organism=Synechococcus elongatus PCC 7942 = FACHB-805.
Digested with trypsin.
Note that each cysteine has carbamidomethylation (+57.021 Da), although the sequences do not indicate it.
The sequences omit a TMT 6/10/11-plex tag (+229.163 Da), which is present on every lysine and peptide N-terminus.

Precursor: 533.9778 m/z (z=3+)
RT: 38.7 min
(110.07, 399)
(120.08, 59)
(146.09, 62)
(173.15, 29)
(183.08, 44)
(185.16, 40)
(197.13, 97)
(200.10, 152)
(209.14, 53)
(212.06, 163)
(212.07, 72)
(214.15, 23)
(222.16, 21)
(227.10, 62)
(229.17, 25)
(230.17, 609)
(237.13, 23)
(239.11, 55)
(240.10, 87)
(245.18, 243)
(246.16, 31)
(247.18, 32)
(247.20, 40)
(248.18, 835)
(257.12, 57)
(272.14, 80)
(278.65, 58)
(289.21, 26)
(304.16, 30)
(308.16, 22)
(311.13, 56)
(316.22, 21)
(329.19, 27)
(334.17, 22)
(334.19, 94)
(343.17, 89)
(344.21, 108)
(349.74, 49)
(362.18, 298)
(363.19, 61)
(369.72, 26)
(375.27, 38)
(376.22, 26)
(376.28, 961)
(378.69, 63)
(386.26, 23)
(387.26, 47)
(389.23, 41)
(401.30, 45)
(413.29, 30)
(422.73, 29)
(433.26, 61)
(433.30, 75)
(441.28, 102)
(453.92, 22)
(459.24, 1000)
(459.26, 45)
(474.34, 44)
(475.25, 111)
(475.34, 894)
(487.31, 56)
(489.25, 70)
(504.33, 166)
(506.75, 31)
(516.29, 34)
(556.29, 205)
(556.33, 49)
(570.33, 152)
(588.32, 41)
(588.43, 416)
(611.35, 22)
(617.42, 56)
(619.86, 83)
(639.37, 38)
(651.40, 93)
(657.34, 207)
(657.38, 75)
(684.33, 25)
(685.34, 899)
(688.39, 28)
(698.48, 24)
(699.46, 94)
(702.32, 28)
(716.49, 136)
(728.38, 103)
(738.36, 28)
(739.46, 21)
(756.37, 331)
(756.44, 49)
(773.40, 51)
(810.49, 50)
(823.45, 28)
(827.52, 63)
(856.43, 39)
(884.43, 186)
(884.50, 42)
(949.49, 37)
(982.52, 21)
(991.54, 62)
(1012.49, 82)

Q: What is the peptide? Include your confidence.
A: NDPEAQQLVK
Confidence: 99%
Alternatives: none

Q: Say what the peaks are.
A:
mz,ion
200.10,int. AQ
227.10,int. PE
230.17,cleaved tag
257.12,int. QQ
316.22,a1
344.21,b1
376.28,y1
459.24,b2
475.34,y2
556.29,b3
588.43,y3
657.34,a4
685.34,b4
698.48,y4-H2O
699.46,y4-NH3
716.49,y4
728.38,a5
738.36,b5-H2O
756.37,b5
827.52,y5-NH3
856.43,a6
884.43,b6
1012.49,b7

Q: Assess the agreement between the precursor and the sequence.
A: The expected m/z is 533.9751, making the error +5.1 ppm.

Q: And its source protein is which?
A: Phycobiliprotein ApcE (apcE, P28035, Synechococcus sp.), residues 218 to 227.